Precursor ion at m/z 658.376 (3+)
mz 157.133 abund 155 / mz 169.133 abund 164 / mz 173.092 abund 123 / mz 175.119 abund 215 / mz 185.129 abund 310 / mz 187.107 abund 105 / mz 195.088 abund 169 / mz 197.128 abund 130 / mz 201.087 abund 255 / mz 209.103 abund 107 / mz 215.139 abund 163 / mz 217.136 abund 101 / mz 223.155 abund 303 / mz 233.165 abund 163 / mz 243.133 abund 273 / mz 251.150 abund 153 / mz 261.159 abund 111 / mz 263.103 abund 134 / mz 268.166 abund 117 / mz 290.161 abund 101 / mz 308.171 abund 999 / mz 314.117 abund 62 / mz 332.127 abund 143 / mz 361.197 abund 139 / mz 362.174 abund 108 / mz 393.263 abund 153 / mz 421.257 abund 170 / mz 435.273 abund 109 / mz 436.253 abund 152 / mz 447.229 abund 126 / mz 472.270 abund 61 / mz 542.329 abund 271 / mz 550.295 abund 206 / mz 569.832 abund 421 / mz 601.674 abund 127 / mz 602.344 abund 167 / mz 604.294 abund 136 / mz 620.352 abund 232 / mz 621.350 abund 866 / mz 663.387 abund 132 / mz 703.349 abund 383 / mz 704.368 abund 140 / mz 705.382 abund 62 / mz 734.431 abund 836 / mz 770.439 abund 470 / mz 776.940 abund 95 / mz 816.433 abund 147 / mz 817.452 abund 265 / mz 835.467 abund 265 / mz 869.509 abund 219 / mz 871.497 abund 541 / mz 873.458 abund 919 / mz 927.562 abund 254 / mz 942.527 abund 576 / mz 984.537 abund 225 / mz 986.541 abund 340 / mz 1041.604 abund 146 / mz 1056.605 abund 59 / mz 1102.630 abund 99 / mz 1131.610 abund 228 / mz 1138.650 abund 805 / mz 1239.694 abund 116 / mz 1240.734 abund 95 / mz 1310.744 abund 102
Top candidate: LGHIELATPVAHIWFLR
How sure: high, 99%
PTMs: none
Formula: C95H145N25O21
Calculated mass: 1972.1047 Da
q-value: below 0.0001
Protein match: DNA-directed RNA polymerase subunit beta' (rpoC, Q6MJ10)
Protein positions: 102-118
Measured neutral mass: 1972.106 Da
Stretches of unproven order: L1-G2, F15-L16
Annotation:
y1: 175.119
y3: 435.273
y4: 621.350
y6: 871.497
y6++: 436.253
y7: 942.527
y8: 1041.604
y9: 1138.650
y9++: 569.832
y11: 1310.744
y13++: 776.940
y15+++: 601.674
b3: 308.171
b4: 421.257
b5: 550.295
b6: 663.387
b7: 734.431
b8: 835.467
b11: 1102.630
b12: 1239.694
b12++: 620.352
b3-H2O: 290.161
b8-H2O: 817.452
a4: 393.263
LA-CO internal: 157.133
PV-CO internal: 169.133
AT internal: 173.092
LA internal: 185.129
GH internal: 195.088
PV internal: 197.128
AH internal: 209.103
IE-CO internal: 215.139
HI-CO internal: 223.155
FL-CO internal: 233.165
IE internal: 243.133
HI internal: 251.150
FL internal: 261.159
PVA internal: 268.166

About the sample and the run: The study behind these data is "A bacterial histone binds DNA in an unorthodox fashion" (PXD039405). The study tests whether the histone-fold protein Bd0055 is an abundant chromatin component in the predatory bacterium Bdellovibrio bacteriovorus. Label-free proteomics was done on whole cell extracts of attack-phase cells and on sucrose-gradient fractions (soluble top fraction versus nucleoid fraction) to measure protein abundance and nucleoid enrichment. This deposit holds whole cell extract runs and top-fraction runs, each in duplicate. Conditions of this sample: organism: Bdellovibrio bacteriovorus; material: cells; extract: whole cell extract; method: Q Exactive, HCD, 120 min gradient. Digestion enzyme: trypsin. Fragmentation = HCD.